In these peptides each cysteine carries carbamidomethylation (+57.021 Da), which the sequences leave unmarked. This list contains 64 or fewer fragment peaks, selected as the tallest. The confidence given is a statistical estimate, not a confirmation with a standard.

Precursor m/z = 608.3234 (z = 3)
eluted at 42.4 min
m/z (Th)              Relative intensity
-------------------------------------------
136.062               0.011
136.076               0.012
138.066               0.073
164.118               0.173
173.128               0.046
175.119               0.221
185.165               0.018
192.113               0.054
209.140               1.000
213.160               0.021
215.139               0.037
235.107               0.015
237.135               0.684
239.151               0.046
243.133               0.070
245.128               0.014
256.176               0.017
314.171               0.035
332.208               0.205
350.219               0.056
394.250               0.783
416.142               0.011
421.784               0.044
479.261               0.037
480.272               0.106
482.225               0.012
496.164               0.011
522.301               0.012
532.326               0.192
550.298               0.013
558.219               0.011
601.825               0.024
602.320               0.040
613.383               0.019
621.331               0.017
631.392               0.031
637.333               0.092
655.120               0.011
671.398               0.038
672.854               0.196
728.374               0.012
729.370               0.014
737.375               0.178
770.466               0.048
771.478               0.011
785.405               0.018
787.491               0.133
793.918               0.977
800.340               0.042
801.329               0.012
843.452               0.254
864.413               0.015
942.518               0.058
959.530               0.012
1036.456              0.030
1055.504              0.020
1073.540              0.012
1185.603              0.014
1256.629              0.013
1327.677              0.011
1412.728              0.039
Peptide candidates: {"HVLEAANEGDVRPFIR": 0.99}
Chemical formula: C80H127N25O24 | Calculated mass: 1821.9486 Da | Explained intensity: 88% | Observed mass: 1821.948 Da
What each peak is:
ion	m/z
y1	175.119
int VL-CO	185.165
a2	209.140
int VL	213.160
int LE-CO	215.139
b2	237.135
int LE	243.133
int PF	245.128
int VR	256.176
int LEA	314.171
b3-H2O	332.208
b3	350.219
y6^2	394.250
int NEGD	416.142
b4	479.261
y8^2	480.272
a5	522.301
y4	532.326
b5	550.298
p-H2O^3	602.320
b6	621.331
y11^2	637.333
y5-NH3	671.398
y12^2	672.854
y13-H2O^2	728.374
y13^2	737.375
y6-NH3	770.466
y14-NH3^2	785.405
y6	787.491
y14^2	793.918
y15^2	843.452
b8	864.413
y8-NH3	942.518
y10-NH3	1185.603
y11-NH3	1256.629
y12-NH3	1327.677

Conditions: Sample organism: Homo sapiens. Sample conditions: method: LC-MS/MS Q Exactive. The peptide ions were fragmented by HCD.